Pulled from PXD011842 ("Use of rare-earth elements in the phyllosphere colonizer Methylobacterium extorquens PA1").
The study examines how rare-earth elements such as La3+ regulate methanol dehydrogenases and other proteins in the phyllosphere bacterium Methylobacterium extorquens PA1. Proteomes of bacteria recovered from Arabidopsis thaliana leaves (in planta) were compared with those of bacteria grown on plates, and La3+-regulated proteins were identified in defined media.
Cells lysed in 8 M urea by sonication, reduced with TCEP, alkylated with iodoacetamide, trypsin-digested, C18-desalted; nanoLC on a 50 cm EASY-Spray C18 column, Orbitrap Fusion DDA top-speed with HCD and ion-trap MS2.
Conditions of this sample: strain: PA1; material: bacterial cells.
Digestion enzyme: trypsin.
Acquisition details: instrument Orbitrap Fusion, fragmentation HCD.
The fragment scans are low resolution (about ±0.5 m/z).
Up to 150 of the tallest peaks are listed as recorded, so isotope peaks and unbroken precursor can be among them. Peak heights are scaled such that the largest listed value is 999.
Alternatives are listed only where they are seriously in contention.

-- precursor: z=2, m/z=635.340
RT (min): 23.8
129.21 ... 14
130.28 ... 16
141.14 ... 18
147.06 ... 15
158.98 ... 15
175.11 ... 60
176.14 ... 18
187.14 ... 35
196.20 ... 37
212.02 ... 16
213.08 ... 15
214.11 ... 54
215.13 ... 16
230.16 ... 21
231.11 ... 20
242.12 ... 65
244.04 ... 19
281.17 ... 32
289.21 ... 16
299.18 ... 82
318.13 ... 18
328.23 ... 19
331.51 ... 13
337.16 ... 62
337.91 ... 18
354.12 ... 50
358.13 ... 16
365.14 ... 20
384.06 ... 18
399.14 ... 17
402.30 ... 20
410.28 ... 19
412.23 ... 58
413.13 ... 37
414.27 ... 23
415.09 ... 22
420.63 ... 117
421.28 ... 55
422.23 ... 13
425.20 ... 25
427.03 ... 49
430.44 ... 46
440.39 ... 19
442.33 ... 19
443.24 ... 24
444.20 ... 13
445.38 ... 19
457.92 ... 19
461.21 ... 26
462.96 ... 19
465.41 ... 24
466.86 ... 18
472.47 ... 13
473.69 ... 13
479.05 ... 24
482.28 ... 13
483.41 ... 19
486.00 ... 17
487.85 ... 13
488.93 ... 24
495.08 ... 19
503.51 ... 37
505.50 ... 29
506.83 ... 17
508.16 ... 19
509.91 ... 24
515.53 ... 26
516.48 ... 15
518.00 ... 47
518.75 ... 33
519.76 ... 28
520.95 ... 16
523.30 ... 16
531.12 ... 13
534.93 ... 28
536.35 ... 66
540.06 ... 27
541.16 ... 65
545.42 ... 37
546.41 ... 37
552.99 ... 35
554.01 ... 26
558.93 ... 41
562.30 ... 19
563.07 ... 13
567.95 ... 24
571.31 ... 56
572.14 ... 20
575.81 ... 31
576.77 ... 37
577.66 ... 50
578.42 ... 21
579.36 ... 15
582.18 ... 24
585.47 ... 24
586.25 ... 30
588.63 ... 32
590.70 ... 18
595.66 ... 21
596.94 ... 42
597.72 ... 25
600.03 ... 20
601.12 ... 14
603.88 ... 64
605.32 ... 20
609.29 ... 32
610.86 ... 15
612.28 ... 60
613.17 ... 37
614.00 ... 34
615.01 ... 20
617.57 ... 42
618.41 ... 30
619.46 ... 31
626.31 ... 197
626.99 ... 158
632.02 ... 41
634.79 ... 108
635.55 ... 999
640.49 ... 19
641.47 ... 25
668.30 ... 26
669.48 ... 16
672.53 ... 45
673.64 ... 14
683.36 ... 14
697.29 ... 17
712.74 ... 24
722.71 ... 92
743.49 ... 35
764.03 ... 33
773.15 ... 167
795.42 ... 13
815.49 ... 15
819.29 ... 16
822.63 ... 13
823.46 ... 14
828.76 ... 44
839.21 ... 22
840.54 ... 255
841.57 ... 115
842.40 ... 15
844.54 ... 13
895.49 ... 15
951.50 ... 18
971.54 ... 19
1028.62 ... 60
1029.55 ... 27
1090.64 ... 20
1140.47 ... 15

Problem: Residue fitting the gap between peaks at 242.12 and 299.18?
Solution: The residue mass of glycine (G) is 57.02, which matches the gap of 57.06.

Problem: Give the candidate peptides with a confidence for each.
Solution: QLGMPATGRPGGK
Confidence: high

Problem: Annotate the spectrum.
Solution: 129.21: y1-H2O; 147.06: y1; 187.14: y2-NH3; 214.11: a2; 242.12: b2; 281.17: b3-H2O; 299.18: b3; 358.13: y4; 402.30: a4; 412.23: b4-H2O; 420.63: y9++; 571.31: y6; 572.14: y6 13C; 626.31: p-H2O++; 672.53: y7; 673.64: y7 13C; 743.49: y8; 823.46: y9-NH3; 840.54: y9; 841.57: y9 13C; 895.49: b9-NH3; 971.54: y10; 1028.62: y11; 1029.55: y11 13C

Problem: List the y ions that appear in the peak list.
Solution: y1, y4, y6, y7, y8, y9, y10 and y11.